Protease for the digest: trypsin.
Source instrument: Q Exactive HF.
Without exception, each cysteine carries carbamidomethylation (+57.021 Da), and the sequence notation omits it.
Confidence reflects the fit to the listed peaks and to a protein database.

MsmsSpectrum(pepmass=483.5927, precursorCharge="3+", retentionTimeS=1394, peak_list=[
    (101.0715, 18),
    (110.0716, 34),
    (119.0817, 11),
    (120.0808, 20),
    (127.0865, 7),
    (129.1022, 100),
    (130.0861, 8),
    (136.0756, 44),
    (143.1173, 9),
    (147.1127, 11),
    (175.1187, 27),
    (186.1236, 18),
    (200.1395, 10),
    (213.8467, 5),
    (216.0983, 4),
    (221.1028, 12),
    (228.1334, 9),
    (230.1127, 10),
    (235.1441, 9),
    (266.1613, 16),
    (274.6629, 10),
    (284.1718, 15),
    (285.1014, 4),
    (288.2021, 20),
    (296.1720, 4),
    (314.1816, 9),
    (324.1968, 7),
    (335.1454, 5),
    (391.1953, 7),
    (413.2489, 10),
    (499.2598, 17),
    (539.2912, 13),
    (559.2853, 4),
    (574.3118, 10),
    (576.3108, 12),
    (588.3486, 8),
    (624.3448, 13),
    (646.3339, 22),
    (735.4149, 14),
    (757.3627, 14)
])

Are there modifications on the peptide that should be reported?
No, none to report.

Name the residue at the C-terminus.
Lysine, symbol K.

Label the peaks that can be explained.
101.0715: imm Q
110.0716: imm H
120.0808: imm F
129.1022: y1-H2O
130.0861: y1-NH3
136.0756: imm Y
147.1127: y1
186.1236: b2
200.1395: int(QV-CO)
216.0983: int(SQ)
228.1334: int(QV)
266.1613: y2-H2O
284.1718: y2
296.1720: b3-H2O
314.1816: b3
391.1953: int(QVY)
413.2489: b4
499.2598: y4
559.2853: b5-NH3
576.3108: b5
646.3339: y5
757.3627: y6-NH3

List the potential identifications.
GKQVYVQFSQHK - very strong, 99%

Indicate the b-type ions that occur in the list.
b2, b3, b4 and b5.